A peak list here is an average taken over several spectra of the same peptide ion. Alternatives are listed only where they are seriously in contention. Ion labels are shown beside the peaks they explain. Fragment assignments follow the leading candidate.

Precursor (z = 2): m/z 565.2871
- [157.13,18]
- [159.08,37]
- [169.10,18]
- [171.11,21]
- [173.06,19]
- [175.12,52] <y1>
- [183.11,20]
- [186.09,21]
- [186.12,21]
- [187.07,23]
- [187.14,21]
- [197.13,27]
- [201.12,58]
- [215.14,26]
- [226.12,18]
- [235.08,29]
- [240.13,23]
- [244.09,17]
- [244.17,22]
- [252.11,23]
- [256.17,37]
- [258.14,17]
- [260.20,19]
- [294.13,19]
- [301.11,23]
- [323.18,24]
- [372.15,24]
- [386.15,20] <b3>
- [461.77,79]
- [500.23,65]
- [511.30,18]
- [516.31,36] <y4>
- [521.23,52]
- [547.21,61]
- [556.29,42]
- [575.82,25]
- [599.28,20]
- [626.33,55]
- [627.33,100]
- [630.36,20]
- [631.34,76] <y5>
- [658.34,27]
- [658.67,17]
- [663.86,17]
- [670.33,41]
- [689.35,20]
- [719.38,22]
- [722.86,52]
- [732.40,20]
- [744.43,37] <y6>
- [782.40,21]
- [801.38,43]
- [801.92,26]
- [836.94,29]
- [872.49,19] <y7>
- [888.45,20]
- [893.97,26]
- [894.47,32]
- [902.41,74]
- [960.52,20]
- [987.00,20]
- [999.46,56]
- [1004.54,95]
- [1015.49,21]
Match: C(cam)PQIN(deam)LIDR (confidence 90%)
Source protein: Uncharacterized protein YbiB (ybiB, P30177)
Location: 239-247
Species: Escherichia coli
Residues whose order the peaks leave open: C1-P2, L6-D8

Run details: The sample derives from Escherichia coli. Peptide fragmentation: HCD.